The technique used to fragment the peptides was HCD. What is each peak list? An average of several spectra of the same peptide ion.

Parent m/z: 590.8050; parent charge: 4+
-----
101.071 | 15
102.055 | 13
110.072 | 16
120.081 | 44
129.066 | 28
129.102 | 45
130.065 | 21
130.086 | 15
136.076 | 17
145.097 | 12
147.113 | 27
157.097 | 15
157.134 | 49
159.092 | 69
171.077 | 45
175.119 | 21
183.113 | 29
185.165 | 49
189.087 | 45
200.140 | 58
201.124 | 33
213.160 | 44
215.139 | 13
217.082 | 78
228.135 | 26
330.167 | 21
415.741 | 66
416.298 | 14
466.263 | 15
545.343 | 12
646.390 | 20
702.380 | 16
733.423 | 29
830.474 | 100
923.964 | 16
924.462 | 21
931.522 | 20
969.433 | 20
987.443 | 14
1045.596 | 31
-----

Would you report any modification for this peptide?
No, there is none to report.

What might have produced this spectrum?
TDLALDEWDKEITPSTELRK
Certainty: 99%

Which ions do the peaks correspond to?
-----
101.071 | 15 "unassigned"
102.055 | 13 "immonium E"
110.072 | 16 "unassigned"
120.081 | 44 "unassigned"
129.066 | 28 "unassigned"
129.102 | 45 "y1-H2O"
130.065 | 21 "unassigned"
130.086 | 15 "y1-NH3"
136.076 | 17 "unassigned"
145.097 | 12 "unassigned"
147.113 | 27 "y1"
157.097 | 15 "unassigned"
157.134 | 49 "unassigned"
159.092 | 69 "immonium W"
171.077 | 45 "unassigned"
175.119 | 21 "unassigned"
183.113 | 29 "unassigned"
185.165 | 49 "unassigned"
189.087 | 45 "a2"
200.140 | 58 "y3-NH3 2+"
201.124 | 33 "unassigned"
213.160 | 44 "unassigned"
215.139 | 13 "internal-IT"
217.082 | 78 "b2"
228.135 | 26 "unassigned"
330.167 | 21 "b3"
415.741 | 66 "y7 2+"
416.298 | 14 "y3"
466.263 | 15 "y8 2+"
545.343 | 12 "y4"
646.390 | 20 "y5"
702.380 | 16 "unassigned"
733.423 | 29 "y6"
830.474 | 100 "y7"
923.964 | 16 "y15 2+"
924.462 | 21 "y15 2+ isotope"
931.522 | 20 "y8"
969.433 | 20 "unassigned"
987.443 | 14 "unassigned"
1045.596 | 31 "unassigned"
-----

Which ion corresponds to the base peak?
The identity of the m/z 830.474 peak is y7: the last 7 residues (PSTELRK), charge 1+.